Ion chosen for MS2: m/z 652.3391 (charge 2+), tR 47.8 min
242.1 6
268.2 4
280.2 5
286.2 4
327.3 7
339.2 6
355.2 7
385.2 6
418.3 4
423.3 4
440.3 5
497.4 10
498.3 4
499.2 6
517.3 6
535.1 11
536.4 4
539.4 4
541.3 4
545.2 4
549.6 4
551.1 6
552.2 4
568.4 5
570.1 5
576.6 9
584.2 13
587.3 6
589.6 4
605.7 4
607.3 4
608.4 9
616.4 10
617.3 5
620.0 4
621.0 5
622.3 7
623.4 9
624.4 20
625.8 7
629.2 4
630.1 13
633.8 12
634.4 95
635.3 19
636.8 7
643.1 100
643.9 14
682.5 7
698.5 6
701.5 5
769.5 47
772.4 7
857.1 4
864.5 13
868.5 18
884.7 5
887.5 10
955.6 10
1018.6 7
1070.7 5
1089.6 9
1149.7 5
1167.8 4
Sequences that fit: {"FGGSSVSNATQIK(+8.01)": "firm"}
Backbone bonds with an ion: 8 of 12; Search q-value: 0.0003; Order taken from the database: F1-S4, T10-Q11
Marked peaks: 268.2 = y2, 385.2 = y7++, 418.3 = b5-H2O, 497.4 = y4, 498.3 = y4 13C, 517.3 = b6-H2O, 568.4 = y5, 622.3 = b7, 643.1 = p-H2O++, 682.5 = y6, 769.5 = y7, 868.5 = y8, 955.6 = y9, 1018.6 = b11-H2O, 1149.7 = b12

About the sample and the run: The sample derives from Staphylococcus aureus subsp. aureus str. Newman. The peptides result from digestion with trypsin. The method of fragmentation was CID. MS2 resolution: low (0.5 m/z tolerance).